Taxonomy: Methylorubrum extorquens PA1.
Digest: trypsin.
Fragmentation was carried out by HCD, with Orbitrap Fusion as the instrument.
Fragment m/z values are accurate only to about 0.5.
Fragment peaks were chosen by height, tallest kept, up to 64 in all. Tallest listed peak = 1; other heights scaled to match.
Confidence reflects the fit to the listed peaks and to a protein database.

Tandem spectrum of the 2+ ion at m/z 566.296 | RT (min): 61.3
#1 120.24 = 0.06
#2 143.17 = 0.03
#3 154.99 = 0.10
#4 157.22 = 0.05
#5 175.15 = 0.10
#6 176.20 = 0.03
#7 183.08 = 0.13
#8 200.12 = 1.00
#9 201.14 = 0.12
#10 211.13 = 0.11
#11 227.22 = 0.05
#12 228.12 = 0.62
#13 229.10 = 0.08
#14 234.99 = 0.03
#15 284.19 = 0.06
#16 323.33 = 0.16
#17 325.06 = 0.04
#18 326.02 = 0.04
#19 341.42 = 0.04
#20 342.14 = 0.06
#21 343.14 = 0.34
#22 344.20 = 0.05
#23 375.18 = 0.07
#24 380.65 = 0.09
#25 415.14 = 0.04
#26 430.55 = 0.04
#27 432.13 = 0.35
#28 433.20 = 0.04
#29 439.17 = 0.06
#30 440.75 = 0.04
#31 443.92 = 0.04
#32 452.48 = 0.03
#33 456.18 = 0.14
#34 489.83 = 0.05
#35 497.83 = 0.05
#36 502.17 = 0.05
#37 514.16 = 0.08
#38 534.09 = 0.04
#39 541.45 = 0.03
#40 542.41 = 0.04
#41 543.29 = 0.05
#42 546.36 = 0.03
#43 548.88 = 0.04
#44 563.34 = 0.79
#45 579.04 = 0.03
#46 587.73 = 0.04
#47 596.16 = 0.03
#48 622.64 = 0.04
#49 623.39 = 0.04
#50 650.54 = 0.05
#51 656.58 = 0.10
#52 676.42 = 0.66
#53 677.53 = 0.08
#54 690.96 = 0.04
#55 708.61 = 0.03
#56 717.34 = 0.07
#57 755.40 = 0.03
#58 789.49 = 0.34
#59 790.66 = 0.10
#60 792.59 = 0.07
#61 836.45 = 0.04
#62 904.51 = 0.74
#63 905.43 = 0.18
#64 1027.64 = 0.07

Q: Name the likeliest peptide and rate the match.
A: NLDLIMGAER (0.99)

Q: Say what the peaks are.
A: 157.22 y1-H2O; 175.15 y1; 200.12 a2; 211.13 b2-NH3; 228.12 b2; 343.14 b3; 375.18 y3; 415.14 y4-NH3; 432.13 y4; 433.20 y4+i; 439.17 b4-NH3; 456.18 b4; 563.34 y5; 676.42 y6; 677.53 y6+i; 789.49 y7; 790.66 y7+i; 904.51 y8; 905.43 y8+i

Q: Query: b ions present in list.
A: b2, b3 and b4.

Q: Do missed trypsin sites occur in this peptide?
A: Count: 0.